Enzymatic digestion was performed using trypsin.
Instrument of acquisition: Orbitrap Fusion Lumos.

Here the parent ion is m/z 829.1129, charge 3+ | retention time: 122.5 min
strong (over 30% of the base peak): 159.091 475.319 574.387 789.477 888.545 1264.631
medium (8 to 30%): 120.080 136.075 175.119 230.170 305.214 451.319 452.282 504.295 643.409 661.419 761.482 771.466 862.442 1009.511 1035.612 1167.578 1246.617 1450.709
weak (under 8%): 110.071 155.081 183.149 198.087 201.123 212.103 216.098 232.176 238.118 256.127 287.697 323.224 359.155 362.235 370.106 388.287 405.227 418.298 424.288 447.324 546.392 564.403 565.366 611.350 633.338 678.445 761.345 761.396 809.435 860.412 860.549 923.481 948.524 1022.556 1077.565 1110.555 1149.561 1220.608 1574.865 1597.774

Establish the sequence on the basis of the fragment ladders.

The 3+ precursor at m/z 829.1129 corresponds to a neutral mass of 2484.317 Da.

y ladder as read from the C-terminus, with water plus a proton (19.018) as the base:
y1 175.119: +156.101 = R
y3 405.227: +230.108 = a gap that may be E + T, or M + V (this step gives no order)
y4 504.295: +99.068 = V
y5 633.338: +129.043 = E
y6 761.396: +128.058 = Q
y7 862.442: +101.046 = T
y8 1009.511: +147.069 = F
y9 1110.555: +101.044 = T
y10 1167.578: +57.023 = G
y11 1264.631: +97.053 = P
y12 1450.709: +186.078 = W
y13 1597.774: +147.065 = F
From the last y ion to the whole peptide (MH+): 887.55 = a stretch of undetermined residues

Start at 1.007 (a proton) and follow the b series from the N-terminus:
b1 362.235: +361.228 = G with the terminal +304.21
b2 475.319: +113.084 = L/I
b3 574.387: +99.068 = V
b4 661.419: +87.032 = S
b5 789.477: +128.058 = Q
b6 888.545: +99.068 = V
b7 1035.612: +147.067 = F

Result: [TMTpro]-GLVSQVFWPGTFTQEV[230.108]R, incomplete where a mass is shown. L = Leu or Ile.

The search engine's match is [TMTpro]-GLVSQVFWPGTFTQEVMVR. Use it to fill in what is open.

230.108 = MV (calculated 230.109)
The whole peptide comes to 2484.316 Da, against 2484.317 measured.

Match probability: 0.99
What each peak is:
1264.63  y11
789.48  b5
475.32  b2
574.39  b3
159.09  imm(W)
888.55  b6
120.08  imm(F)
643.41  b4-H2O
661.42  b4
1167.58  y10
1035.61  b7
771.47  b5-H2O
862.44  y7
305.21  intact tag
175.12  y1
1246.62  y11-H2O
1009.51  y8
1450.71  y12
504.30  y4
761.48  a5
216.10  int(SQ)
761.40  y6
1110.56  y9
633.34  y5
256.13  int(PGT)
362.24  b1
155.08  int(PG)
238.12  int(PGT-H2O)
1597.77  y13
405.23  y3
447.32  a2
1149.56  y10-H2O
546.39  a3
198.09  int(SQ-H2O)
860.55  a6
359.16  int(TQE)